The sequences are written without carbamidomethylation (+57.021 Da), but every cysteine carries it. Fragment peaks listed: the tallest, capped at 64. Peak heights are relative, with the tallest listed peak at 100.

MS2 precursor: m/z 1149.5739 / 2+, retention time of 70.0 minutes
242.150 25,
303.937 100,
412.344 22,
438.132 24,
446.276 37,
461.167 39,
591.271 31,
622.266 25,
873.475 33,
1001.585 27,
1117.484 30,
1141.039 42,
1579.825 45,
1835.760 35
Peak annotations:
- y3, 446.276
- y7, 873.475
- y8, 1001.585
- y13, 1579.825
- b5, 591.271
- b4-NH3, 461.167
- b10-NH3, 1117.484
- precursor-NH3²⁺, 1141.039
- internal-LQ, 242.150
Putative peptide: QAYDLQSDNVYKADLQWLK
Certainty: 90%
Formula: C104H156N26O33
Monoisotopic mass: 2297.1328 Da
Mass error: +0.2 ppm
Share of listed intensity explained: 60%
Bond coverage: 5 of 18
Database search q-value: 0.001
Protein's organism: Mus musculus
Measured neutral mass: 2297.133 Da

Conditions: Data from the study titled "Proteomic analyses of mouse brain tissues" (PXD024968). The sample analysed here came from Mus musculus. The digest was prepared with trypsin. Note that the data were acquired on Q Exactive HF with HCD fragmentation.